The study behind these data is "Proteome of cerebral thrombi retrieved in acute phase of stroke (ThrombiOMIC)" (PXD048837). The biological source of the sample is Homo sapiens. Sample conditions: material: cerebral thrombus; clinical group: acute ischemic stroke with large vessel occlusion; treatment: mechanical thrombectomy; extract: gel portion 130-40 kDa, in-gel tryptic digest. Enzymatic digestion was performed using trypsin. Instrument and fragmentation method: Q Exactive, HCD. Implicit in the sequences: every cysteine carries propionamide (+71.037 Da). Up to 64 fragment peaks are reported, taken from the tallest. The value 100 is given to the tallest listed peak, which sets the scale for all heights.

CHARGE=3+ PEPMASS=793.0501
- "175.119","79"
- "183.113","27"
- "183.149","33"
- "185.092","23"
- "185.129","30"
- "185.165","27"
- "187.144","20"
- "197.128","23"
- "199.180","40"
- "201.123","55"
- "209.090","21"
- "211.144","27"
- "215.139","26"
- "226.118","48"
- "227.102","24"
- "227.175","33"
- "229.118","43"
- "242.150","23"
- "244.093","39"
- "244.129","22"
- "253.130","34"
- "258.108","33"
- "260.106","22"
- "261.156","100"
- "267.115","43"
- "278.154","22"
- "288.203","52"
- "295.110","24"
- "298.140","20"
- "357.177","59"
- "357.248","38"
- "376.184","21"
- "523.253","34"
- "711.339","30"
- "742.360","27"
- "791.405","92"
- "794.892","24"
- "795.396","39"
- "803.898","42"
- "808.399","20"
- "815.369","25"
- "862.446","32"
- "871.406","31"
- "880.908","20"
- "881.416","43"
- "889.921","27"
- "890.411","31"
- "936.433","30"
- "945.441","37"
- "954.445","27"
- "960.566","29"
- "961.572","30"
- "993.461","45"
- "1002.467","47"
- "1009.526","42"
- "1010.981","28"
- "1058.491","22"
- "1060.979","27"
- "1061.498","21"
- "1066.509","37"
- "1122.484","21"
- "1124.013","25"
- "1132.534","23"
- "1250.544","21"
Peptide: IDQLEGDHQLIQEALIFDNK with a calcium ion in place of two protons (+37.947 Da); the site is not settled [good]
From protein: Alpha-actinin-1 (ACTN1, P12814)
Measured neutral mass: 2376.128 Da
Interpreted peaks:
  201.123 a2
  229.118 b2
  244.129 y2-17
  261.156 y2
  357.177 b3
  376.184 y3
  523.253 y4
  794.892 y13-18^2+
  795.396 y13-18^2+ isotope
  803.898 y13^2+
  871.406 b15^2+
  881.416 y15-17^2+
  889.921 y15^2+
  945.441 y16-18^2+
  954.445 y16^2+
  1002.467 y17-17^2+
  1010.981 y17^2+
  1066.509 y18-17^2+
  1124.013 y19-17^2+
  1132.534 y19^2+